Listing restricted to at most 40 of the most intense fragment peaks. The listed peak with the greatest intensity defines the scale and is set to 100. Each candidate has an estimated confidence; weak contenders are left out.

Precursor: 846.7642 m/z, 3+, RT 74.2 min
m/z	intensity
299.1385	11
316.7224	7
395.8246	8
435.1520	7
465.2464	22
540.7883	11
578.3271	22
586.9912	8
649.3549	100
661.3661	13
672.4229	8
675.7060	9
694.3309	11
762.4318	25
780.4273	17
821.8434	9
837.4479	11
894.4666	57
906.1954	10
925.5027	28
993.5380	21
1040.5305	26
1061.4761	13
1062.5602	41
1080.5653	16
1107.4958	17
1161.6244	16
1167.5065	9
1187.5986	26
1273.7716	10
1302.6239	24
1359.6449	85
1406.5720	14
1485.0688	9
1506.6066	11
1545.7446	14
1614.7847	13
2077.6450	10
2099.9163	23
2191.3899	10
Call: HDIVITTGGVSVGDFDYLPEIYK [high]
Modified residues: none; Elemental formula: C117H176N26O37; Precursor error: +0.7 ppm; Share of listed intensity explained: 72%; Bonds covered: 14 of 22; Protein match: Molybdopterin molybdenumtransferase (moeA, P65407); Location: 249-271; Order not shown by the fragments: H1-V4, P19-K23
Peak assignments:
* 435.1520 = internal-GDFD
* 465.2464 = b4
* 540.7883 = b11++
* 578.3271 = b5
* 649.3549 = y5
* 661.3661 = b6-H2O
* 762.4318 = y6
* 780.4273 = b7
* 837.4479 = b8
* 894.4666 = b9
* 925.5027 = y7
* 993.5380 = b10
* 1040.5305 = y8
* 1062.5602 = b11-H2O
* 1080.5653 = b11
* 1161.6244 = b12-H2O
* 1187.5986 = y9
* 1302.6239 = y10
* 1359.6449 = y11
* 1545.7446 = y13

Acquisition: Sample source (organism): Staphylococcus aureus. Recorded for this sample: extract: insoluble protein fraction, trypsin digest. Proteins were subjected to digestion with trypsin. The mass spectrometer was Q Exactive.